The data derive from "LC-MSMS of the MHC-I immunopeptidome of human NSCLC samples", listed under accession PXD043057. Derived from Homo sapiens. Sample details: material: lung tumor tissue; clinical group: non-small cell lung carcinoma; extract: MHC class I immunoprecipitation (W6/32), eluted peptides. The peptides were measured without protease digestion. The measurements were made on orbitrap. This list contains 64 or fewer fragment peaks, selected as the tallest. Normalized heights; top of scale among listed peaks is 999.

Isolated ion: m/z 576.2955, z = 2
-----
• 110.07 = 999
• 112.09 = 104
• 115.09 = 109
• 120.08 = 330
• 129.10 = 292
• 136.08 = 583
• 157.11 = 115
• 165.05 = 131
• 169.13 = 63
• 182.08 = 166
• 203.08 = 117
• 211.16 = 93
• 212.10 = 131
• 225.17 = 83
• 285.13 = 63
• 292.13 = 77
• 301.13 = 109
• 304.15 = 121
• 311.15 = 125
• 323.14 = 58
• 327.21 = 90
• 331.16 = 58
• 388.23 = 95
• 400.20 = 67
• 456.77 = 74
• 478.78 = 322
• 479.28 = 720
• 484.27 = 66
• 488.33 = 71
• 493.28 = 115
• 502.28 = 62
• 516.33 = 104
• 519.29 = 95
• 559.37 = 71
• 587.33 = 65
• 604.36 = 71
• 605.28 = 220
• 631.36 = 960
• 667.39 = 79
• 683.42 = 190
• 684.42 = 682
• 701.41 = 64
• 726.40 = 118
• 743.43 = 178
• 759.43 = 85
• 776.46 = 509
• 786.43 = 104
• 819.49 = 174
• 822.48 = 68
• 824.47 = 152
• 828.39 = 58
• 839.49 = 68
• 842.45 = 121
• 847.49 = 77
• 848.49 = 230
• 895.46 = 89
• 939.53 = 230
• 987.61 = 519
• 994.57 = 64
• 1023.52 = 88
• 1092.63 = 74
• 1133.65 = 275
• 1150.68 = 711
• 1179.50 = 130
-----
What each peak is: 182.08 -> y1, 516.33 -> b4, 631.36 -> b5, 842.45 -> b7, 292.13 -> y2-H2O, 488.33 -> a4, 112.09 -> immonium R-NH3, 120.08 -> immonium F, 136.08 -> immonium Y
Sequence: RVFLDPNQY
Confidence: strong, 95%
Elemental formula: C53H78N14O15
Calculated monoisotopic mass: 1150.5771 Da
Mass error: -0.6 ppm
Matched intensity: 20%
Backbone bonds with an ion: 4 of 8
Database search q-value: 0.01
Protein match: RNA helicase aquarius (AQR, O60306)
Residues: 626-634
Species: Homo sapiens
Order not fixed by the main ion series: R1-L4, P6-N7